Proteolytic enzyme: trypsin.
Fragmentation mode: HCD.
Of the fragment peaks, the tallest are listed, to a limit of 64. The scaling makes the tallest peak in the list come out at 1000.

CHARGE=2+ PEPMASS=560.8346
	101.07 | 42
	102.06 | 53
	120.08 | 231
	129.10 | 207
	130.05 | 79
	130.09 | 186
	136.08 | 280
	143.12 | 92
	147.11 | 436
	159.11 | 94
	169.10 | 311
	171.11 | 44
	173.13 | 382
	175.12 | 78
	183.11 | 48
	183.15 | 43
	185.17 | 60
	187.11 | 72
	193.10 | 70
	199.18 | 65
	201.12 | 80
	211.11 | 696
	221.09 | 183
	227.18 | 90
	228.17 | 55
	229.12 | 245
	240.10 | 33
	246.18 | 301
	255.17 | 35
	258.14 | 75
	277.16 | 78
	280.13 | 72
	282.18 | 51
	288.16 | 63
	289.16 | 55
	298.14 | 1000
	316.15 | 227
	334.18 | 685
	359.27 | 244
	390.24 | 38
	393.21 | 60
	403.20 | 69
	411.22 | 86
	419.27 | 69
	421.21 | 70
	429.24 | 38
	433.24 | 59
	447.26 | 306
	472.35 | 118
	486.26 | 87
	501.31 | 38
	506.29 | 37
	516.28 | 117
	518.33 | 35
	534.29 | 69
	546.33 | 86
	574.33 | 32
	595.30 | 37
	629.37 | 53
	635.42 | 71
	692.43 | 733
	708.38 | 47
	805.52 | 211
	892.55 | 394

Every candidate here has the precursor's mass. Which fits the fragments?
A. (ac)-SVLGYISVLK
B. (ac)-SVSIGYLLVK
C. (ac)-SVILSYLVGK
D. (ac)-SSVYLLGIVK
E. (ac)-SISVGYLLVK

Which one? B, (ac)-SVSIGYLLVK.

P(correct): 0.99
Matched peaks: 102.06 = a1; 129.10 = y1-H2O; 130.05 = b1; 130.09 = y1-NH3; 136.08 = Y immonium; 143.12 = int. IG-CO; 147.11 = y1; 159.11 = int. VS-CO; 169.10 = int. VS-H2O; 171.11 = int. IG; 187.11 = int. VS; 193.10 = int. GY-CO; 199.18 = int. LL-CO; 201.12 = a2; 211.11 = b2-H2O; 221.09 = int. GY; 227.18 = int. LL; 228.17 = y2-H2O; 229.12 = b2; 246.18 = y2; 258.14 = int. SIG; 277.16 = int. YL; 288.16 = a3; 298.14 = b3-H2O; 316.15 = b3; 334.18 = int. IGY; 359.27 = y3; 390.24 = int. YLL; 411.22 = b4-H2O; 421.21 = int. SIGY; 429.24 = b4; 447.26 = int. IGYL; 472.35 = y4; 486.26 = b5; 635.42 = y5; 692.43 = y6; 805.52 = y7; 892.55 = y8